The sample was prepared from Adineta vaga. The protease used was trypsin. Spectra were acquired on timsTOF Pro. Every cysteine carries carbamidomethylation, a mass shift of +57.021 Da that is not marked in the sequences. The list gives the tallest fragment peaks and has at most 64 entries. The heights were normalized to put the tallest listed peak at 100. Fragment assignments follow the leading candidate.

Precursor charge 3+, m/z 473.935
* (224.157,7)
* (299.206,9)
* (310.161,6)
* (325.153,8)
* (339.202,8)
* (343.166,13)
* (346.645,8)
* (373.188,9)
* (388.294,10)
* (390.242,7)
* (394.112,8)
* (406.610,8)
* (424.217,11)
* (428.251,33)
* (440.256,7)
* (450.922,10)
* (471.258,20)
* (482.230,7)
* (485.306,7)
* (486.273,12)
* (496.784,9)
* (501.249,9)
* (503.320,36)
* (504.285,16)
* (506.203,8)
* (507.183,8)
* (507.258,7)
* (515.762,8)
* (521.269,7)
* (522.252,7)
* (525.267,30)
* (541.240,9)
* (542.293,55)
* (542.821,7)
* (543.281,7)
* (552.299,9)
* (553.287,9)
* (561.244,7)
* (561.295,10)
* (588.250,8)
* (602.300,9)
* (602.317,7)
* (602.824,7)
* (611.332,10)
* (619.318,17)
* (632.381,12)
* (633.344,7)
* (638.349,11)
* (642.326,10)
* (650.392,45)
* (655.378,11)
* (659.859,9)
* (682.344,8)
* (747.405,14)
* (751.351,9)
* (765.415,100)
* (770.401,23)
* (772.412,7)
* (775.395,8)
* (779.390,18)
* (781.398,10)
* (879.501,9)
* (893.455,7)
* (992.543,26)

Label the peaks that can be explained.
b(3) = 299.206; y(3) = 388.294; b(4) = 428.251; KVEN internal = 471.258; y(4)-H2O = 485.306; y(4) = 503.320; FDKL internal = 504.285; b(5)-NH3 = 525.267; b(5) = 542.293; y(9)-H2O(2+) = 552.299; y(9)(2+) = 561.295; y(10)-NH3(2+) = 602.317; y(10)-NH3(2+) M+1 = 602.824; y(5)-H2O = 632.381; b(6)-NH3 = 638.349; y(5) = 650.392; b(6) = 655.378; y(6)-H2O = 747.405; y(6) = 765.415; b(7) = 770.401; y(8) = 992.543

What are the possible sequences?
AKVENIDFDKLK
Match confidence: confident

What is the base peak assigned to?
m/z 765.415 is identified as y(6), representing the last 6 residues (DFDKLK), charge 1+.

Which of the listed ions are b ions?
b3, b4, b5, b6 and b7.

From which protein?
Adenylosuccinate lyase C-terminal domain-containing protein (BJG266_LOCUS19877, A0A815GEF9, Adineta steineri), residues 62 to 73; it is shared, with other genes numbering 6.